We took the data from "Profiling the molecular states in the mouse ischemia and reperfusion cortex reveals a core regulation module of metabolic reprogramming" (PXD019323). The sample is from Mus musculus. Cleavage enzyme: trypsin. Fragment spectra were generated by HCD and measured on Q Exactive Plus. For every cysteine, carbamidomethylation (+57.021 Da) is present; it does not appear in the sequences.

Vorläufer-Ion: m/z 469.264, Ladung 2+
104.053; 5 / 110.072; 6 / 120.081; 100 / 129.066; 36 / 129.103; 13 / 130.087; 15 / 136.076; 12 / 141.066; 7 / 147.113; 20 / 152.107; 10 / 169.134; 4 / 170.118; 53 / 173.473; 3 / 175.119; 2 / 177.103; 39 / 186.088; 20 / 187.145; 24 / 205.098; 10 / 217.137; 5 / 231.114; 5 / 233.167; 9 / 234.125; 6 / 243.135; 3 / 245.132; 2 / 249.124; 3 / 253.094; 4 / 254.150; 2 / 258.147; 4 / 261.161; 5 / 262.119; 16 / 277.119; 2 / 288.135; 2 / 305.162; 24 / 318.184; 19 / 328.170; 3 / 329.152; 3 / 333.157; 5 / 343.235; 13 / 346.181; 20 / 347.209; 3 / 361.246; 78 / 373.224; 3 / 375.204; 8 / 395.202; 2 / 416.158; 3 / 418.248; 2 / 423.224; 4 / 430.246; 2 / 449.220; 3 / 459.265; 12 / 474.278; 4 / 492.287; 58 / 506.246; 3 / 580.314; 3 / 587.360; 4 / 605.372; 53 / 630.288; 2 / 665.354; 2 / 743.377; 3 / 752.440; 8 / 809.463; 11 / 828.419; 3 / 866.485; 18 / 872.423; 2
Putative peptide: AGGFLMK[hydroxyisobutyryl]K - 90%
Elemental formula: C43H72N10O11S
Bonds covered: 7 of 7
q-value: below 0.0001
Taxon: Mus musculus
Interpreted peaks: 147.113 y1, 361.246 y2, 492.287 y3, 605.372 y4, 752.440 y5, 809.463 y6, 866.485 y7, 129.066 b2, 186.088 b3, 333.157 b4, 129.103 y1-H2O, 130.087 y1-NH3, 343.235 y2-H2O, 474.278 y3-H2O, 587.360 y4-H2O, 305.162 a4, 177.103 int(GF-CO), 205.098 int(GF), 217.137 int(LM-CO), 233.167 int(FL-CO), 245.132 int(LM), 261.161 int(FL), 262.119 int(GGF), 318.184 int(GFL), 346.181 int(MK[hydroxyisobutyryl]), 375.204 int(GGFL), 449.220 int(GFLM), 459.265 int(LMK[hydroxyisobutyryl]), 104.053 Imm-M, 120.081 Imm-F